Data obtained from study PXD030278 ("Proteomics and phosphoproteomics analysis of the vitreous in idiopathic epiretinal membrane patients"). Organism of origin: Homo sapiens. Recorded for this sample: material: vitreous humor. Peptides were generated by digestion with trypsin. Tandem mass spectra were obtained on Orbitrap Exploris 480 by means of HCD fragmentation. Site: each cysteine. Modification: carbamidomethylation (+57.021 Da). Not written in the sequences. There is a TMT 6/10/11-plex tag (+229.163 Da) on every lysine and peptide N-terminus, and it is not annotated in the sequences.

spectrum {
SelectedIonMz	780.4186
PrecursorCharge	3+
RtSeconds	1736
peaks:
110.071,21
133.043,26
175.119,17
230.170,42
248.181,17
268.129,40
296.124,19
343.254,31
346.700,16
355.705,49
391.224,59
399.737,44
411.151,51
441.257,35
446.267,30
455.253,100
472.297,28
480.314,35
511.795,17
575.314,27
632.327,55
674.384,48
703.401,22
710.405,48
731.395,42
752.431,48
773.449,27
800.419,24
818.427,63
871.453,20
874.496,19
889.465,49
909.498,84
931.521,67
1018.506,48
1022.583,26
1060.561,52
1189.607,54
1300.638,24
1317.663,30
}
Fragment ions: 110.071 (H immonium), 175.119 (y1), 230.170 (intact tag), 343.254 (b1), 346.700 (b4-H2O++), 355.705 (b4++), 391.224 (b5++), 446.267 (y4), 455.253 (b6++), 480.314 (b2), 511.795 (b7++), 575.314 (y5), 674.384 (y6), 710.405 (b4), 773.449 (y7), 874.496 (y8), 909.498 (b6), 931.521 (y9), 1022.583 (b7), 1060.561 (y10), 1189.607 (y11), 1300.638 (y12-NH3), 1317.663 (y12)
Peptide candidates:
* LHTEAQIQEEGTVVELTGR - 99%
Modified residues: only the fixed ones | Chemical formula: C97[13C]4H168N27[15N]O35 | Calculated mass: 2338.2331 Da | Precursor error: +0.4 ppm | Bonds covered: 15 of 18 | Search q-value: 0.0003 | Source protein: Alpha-2-macroglobulin (A2M, P01023) | Location: 320-338